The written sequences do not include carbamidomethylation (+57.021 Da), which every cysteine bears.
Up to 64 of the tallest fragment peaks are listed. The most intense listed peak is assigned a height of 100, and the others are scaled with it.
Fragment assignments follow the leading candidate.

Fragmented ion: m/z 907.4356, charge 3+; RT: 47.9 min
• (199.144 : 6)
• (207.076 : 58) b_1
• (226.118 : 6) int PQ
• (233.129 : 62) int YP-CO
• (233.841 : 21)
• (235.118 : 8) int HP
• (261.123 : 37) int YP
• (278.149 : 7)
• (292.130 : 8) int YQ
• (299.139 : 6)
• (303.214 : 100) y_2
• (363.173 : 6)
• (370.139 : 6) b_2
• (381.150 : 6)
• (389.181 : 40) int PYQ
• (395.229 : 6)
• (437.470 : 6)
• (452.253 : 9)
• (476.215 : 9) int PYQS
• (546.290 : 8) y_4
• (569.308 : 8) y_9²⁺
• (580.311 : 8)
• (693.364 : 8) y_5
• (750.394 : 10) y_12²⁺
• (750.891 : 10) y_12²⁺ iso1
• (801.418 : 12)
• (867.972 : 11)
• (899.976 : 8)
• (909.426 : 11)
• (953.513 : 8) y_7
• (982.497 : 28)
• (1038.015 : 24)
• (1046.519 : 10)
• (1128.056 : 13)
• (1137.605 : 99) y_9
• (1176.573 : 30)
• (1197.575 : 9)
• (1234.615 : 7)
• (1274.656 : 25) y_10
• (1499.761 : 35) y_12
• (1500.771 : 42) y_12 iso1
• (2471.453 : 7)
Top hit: [Carbamyl]-YYPYQSFQTPQHPSFLFQDKR (prob. 90%)
Chemical formula: C128H174N32O35; Calculated mass: 2719.2819 Da; Explained intensity: 70%; Cleavages seen: 9 of 20; Protein: Galectin-3-binding protein (LGALS3BP, Q08380); Observed mass: 2719.285 Da; Residues the ladder does not order: P3-T9, P10-Q11, P13-S14, F15-L16, Q18-D19, K20-R21

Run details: The sample was taken from Homo sapiens. Sample conditions: material: lung tissue; clinical group: lung squamous cell carcinoma tumor; method: label-free LC-MS/MS, Q Exactive, basic reversed-phase fractionation; fraction: bRPLC fraction 02. Peptides were generated by digestion with trypsin. Peptide fragmentation: HCD.